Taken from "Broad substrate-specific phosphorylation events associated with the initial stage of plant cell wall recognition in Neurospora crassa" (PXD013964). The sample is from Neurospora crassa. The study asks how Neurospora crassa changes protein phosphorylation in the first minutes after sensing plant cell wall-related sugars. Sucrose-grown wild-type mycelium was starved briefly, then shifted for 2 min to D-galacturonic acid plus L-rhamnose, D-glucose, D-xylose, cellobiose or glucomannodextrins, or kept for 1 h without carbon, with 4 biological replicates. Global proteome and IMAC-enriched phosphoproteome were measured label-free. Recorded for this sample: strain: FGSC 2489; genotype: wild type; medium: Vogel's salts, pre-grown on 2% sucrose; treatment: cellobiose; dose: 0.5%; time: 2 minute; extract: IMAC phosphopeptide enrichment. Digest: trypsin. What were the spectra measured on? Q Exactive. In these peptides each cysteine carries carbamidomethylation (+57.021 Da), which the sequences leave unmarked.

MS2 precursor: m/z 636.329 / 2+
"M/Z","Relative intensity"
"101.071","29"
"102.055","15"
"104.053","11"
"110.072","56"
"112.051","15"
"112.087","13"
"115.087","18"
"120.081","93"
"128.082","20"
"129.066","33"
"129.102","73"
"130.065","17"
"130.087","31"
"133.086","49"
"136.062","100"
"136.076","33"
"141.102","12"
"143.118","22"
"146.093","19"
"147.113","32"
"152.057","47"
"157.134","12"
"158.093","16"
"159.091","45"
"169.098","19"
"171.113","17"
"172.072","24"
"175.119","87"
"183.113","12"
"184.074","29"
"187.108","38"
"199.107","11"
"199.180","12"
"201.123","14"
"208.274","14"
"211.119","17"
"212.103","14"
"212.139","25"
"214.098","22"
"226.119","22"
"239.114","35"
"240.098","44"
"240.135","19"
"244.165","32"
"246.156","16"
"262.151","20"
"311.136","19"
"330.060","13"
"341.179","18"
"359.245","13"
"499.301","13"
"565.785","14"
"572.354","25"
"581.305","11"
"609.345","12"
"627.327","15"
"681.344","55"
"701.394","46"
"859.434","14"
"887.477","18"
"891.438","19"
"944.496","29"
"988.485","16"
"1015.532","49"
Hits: {"QQAGWENVLAR": 0.99}
Modifications: none
Molecular formula: C55H86N18O17
Calculated monoisotopic mass: 1270.6418 Da
Explained intensity: 29%
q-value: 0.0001
Neutral mass: 1270.643 Da
Stretches of unproven order: N7-L9
Ions assigned:
ion	m/z
a1	101.07
E immonium	102.06
R-NH3 immonium	112.09
y1-NH3	158.09
W immonium	159.09
y1	175.12
b2-H2O	239.11
b2-NH3	240.10
y2	246.16
b3-NH3	311.14
y5	572.35
precursor-H2O++	627.33
y6	701.39
y7	887.48
y8	944.50
y9	1015.53